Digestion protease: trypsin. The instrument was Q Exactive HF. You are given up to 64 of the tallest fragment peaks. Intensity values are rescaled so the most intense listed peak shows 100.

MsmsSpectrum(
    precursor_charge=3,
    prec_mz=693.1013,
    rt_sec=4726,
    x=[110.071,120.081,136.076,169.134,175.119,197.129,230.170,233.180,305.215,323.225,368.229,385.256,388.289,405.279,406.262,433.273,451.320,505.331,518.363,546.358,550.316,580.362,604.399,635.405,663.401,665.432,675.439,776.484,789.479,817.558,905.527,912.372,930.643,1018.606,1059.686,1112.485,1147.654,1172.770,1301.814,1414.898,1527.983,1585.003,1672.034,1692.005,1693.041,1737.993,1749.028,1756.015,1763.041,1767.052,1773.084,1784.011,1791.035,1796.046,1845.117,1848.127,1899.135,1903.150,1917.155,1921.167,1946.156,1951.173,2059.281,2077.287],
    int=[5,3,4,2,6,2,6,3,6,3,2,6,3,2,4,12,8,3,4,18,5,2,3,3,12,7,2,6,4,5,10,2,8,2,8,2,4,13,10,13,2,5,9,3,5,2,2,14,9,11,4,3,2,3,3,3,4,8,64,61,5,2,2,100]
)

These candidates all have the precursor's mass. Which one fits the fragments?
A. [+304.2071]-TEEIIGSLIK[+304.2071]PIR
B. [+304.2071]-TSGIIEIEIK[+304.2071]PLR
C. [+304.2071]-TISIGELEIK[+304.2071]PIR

B, that is, [+304.2071]-TSGIIEIEIK[+304.2071]PLR. Matched b and y ions per candidate: 9 for A, 19 for B and 15 for C.

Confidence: 99%
Fragment assignments:
175.119  y1
305.215  whole tag
368.229  y3-NH3
385.256  y3
406.262  b1
550.316  b3
635.405  a4
663.401  b4
675.439  int(EIK[+304.2071])
776.484  b5
817.558  y4
905.527  b6
930.643  y5
1018.606  b7
1059.686  y6
1147.654  b8
1172.770  y7
1301.814  y8
1414.898  y9
1527.983  y10
1585.003  y11
1672.034  y12
1693.041  b10
2077.287  precursor